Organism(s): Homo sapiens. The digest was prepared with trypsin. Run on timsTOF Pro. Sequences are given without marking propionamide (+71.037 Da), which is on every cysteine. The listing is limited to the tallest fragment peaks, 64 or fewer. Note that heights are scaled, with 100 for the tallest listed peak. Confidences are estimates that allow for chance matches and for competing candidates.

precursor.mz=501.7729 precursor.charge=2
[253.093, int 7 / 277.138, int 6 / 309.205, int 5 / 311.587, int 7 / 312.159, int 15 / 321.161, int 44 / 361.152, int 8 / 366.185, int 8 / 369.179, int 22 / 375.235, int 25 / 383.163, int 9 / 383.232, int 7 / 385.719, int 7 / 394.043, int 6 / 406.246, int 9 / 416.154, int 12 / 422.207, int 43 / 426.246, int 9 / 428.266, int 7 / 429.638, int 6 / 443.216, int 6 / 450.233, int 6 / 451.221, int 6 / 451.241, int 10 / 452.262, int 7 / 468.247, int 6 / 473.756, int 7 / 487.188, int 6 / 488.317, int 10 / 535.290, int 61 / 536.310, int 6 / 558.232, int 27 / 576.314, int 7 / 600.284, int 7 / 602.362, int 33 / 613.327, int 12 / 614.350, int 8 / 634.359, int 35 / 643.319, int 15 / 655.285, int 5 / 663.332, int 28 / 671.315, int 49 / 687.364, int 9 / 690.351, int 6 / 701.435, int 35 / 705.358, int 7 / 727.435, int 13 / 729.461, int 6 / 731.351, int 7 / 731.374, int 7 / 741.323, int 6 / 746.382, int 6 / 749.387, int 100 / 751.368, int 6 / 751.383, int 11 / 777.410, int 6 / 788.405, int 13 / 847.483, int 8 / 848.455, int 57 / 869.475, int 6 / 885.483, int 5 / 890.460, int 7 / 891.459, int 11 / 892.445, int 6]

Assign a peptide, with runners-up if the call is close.
GPVDVITCK
Posterior probability: 0.99

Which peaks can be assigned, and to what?
y2	321.161
b4	369.179
y3	422.207
b5-H2O	450.233
b5	468.247
y4	535.290
y5	634.359
y6-H2O	731.374
y6	749.387
y7	848.455